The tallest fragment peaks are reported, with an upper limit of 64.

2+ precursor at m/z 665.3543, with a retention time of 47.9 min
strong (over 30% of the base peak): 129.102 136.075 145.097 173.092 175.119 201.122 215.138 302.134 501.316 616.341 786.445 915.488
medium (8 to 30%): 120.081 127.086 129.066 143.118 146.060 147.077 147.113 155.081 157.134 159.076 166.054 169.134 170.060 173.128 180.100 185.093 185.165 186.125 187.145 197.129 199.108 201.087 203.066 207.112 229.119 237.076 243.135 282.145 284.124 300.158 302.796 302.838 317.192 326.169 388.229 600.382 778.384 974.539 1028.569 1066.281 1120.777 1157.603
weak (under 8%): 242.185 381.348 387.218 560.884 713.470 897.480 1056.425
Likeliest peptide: TAEIEGIDIAAAR
Assignment confidence: tentative, 50%
Next best: TAEIEGIDLAAAR [tentative, 50%]
These differ only by I and L, which have the same mass.
Measured neutral mass: 1328.694 Da
Ions assigned, assuming the first:
145.097 → a2
155.081 → b2-H2O
173.092 → b2
175.119 → y1
201.087 → int(AE)
201.122 → int(ID-CO)
215.138 → int(EI-CO)
229.119 → int(ID)
243.135 → int(EI)
284.124 → b3-H2O
300.158 → y6-NH3++
302.134 → b3
317.192 → y3
388.229 → y4
501.316 → y5
616.341 → y6
786.445 → y8
897.480 → y9-H2O
915.488 → y9
1028.569 → y10
1157.603 → y11

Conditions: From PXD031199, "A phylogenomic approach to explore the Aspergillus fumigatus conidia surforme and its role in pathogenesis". Conditions of this sample: material: conidial surface peptides (trypsin shaving); medium: potato dextrose agar. The sample was digested using trypsin. Instrument of acquisition: Q Exactive HF.